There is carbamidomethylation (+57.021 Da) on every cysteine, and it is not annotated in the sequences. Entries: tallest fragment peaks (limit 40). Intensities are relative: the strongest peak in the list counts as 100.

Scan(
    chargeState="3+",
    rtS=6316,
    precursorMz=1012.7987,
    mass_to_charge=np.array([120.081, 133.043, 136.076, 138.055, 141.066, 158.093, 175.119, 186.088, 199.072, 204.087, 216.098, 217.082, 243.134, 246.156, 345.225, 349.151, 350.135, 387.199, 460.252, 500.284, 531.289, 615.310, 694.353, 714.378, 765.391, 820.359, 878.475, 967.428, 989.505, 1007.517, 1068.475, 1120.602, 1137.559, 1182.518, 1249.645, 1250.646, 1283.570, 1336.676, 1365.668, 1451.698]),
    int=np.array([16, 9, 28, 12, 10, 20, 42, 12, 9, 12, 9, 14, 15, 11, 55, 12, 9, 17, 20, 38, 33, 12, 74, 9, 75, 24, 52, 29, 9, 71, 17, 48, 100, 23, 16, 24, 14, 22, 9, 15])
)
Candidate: NAYARDEFTNTCAADSEIELAYADVAR
Assignment confidence: 99%
Mods: only the fixed ones; Theoretical neutral mass: 3035.3567 Da; Precursor mass error: +5.8 ppm; Observed mass: 3035.374 Da
Labelled peaks: 175.119 y1 | 246.156 y2 | 345.225 y3 | 460.252 y4 | 531.289 y5 | 694.353 y6 | 765.391 y7 | 878.475 y8 | 1007.517 y9 | 1120.602 y10 | 1249.645 y11 | 1336.676 y12 | 1451.698 y13 | 186.088 b2 | 349.151 b3 | 820.359 b7 | 967.428 b8 | 1068.475 b9 | 1182.518 b10 | 1283.570 b11 | 989.505 y9-H2O | 158.093 a2 | 199.072 int(SE-H2O) | 216.098 int(TN) | 217.082 int(SE) | 243.134 int(EI) | 350.135 int(YAD) | 120.081 immonium F | 133.043 immonium C(cam) | 136.076 immonium Y | 1250.646 y11 M+1

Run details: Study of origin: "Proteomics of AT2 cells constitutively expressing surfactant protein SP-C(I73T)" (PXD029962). This sample is of Mus musculus origin. Conditions of this sample: strain: C57BL/6J; material: isolated lung alveolar type 2 cells; genotype: Sftpc I73T knock-in with Emc3 deletion in AT2 cells (I73T/CreERT;Emc3 flox/flox). Peptides were produced with trypsin as the protease. Acquisition: HCD on Q Exactive HF.